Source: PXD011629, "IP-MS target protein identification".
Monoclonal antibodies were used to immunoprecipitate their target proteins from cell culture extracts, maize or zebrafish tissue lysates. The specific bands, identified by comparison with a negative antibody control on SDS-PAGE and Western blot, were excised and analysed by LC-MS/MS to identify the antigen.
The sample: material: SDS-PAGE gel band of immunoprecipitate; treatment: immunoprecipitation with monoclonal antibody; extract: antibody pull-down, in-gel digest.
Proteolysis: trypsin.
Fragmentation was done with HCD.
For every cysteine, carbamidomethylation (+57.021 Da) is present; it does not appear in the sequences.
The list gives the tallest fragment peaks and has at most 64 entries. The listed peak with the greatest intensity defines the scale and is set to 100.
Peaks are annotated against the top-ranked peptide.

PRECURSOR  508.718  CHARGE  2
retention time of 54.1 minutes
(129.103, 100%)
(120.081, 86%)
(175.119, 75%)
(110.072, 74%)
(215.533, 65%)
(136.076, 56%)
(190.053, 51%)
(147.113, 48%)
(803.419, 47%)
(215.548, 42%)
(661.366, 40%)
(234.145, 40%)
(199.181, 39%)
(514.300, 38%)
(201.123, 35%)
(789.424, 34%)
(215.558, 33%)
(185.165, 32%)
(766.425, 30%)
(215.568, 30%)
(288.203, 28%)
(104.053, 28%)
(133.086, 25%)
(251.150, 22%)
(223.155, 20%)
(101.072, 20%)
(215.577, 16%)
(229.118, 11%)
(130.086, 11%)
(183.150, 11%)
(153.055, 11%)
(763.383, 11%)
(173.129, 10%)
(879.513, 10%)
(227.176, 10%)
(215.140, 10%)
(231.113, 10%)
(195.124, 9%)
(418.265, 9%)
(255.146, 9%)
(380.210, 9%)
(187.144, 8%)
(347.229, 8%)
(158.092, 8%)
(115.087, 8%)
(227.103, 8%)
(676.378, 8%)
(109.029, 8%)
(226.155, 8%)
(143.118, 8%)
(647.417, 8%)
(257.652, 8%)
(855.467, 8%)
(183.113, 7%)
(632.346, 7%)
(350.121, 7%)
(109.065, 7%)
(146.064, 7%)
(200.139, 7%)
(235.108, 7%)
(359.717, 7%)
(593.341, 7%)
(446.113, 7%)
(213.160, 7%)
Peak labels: 104.053 is Imm-M, 129.103 is y1-H2O, 130.086 is y1-NH3, 147.113 is y1, 190.053 is b1, 201.123 is y4-NH3²⁺, 234.145 is y2, 347.229 is y3, 418.265 is y4, 632.346 is y6-CH4SO, 763.383 is y7-CH4SO
What it could be: {"[+42.0106]-M[+15.9949]MMM[+15.9949]ALSK": "35%", "[+42.0106]-M[+15.9949]MM[+15.9949]MALSK": "35%", "[+42.0106]-M[+15.9949]M[+15.9949]MMALSK": "20%"}
Protein: SWI/SNF-related matrix-associated actin-dependent regulator of chromatin subfamily B member 1 (SMARCB1, Q12824)